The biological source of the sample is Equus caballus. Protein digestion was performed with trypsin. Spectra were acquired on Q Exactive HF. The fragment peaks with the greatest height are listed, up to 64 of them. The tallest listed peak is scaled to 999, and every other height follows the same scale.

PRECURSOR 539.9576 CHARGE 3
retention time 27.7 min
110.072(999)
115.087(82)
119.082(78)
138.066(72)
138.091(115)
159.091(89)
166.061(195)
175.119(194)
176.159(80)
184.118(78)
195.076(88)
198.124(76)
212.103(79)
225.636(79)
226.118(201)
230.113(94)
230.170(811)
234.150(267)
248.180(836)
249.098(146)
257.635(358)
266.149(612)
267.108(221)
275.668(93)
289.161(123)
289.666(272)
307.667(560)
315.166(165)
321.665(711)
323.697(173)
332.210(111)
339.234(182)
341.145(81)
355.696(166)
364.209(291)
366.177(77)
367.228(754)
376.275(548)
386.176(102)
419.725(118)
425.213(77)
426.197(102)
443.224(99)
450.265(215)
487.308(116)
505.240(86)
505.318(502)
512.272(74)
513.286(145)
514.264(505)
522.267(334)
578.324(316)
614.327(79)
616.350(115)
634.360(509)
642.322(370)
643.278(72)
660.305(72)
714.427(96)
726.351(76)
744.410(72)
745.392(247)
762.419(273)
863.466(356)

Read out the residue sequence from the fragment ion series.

Given a precursor m/z of 539.9576 and a charge of 3+, the neutral mass equals 1616.851 Da.

From a start of water plus a proton (19.018), the y ions read from the C-terminal end:
y1 376.275: +357.257 = K(+229.16)
y2 505.318: +129.043 = E
y3 634.360: +129.042 = E
y4 762.419: +128.059 = Q
y5 863.466: +101.047 = T
Step from the final y ion to the whole peptide (MH+): 754.39 = an open gap

The b ions, taken from the N-terminus, build up from a proton (1.007):
b1 367.228: +366.221 = H with the terminal +229.16
b2 514.264: +147.036 = M(+15.99)
b3 642.322: +128.058 = Q

b 642.322 plus y 863.466 differs from the neutral mass plus two protons by 113.08 = L/I

Peptide: [TMT6plex]-HM[Oxidation]QITQEEK[TMT6plex] | calculated mass: 1616.860 Da. The ladders do not distinguish L from I.

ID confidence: 99%
Annotated peaks:
- 110.072: imm(H)
- 230.170: cleaved tag
- 367.228: b1
- 321.665: b3++
- 376.275: y1
- 634.360: y3
- 514.264: b2
- 505.318: y2
- 642.322: b3
- 257.635: b2++
- 863.466: y5
- 578.324: b3-CH4SO
- 762.419: y4
- 745.392: y4-NH3
- 450.265: b2-CH4SO
- 339.234: a1
- 419.725: b5-H2O++
- 487.308: y2-H2O
- 616.350: y3-H2O
- 230.113: internal TQ
- 614.327: a3
- 212.103: internal TQ-H2O
- 184.118: b1++
- 744.410: y4-H2O